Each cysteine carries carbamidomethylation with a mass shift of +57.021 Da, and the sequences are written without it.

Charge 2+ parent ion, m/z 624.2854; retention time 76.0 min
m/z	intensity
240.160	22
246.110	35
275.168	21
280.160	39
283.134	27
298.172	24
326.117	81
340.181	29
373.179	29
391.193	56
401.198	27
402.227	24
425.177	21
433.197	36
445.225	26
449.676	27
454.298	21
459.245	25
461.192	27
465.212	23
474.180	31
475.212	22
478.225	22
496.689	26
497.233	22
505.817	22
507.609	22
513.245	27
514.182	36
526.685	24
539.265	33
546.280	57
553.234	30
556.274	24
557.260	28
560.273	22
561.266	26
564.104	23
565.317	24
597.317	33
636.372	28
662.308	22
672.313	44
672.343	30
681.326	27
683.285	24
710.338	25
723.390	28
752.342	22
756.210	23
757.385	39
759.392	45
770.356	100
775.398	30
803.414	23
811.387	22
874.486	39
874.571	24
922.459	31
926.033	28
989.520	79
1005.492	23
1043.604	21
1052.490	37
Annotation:
298.172 int LSP
326.117 y2
373.179 b3-18
391.193 b3
461.192 b4-17
478.225 b4
557.260 b5-18
662.308 b6
752.342 y6-18
757.385 b7-18
770.356 y6
775.398 b7
922.459 b8
1052.490 b9-17
Top hit: YNLSPSIFFC
Match probability: 98%
Elemental formula: C59H82N12O16S | Explained intensity: 28% | Bond coverage: 5 of 9 | Precursor neutral mass: 1246.556 Da

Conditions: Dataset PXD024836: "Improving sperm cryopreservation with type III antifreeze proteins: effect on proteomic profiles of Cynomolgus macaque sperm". Digest: trypsin. What were the spectra measured on? timsTOF Pro.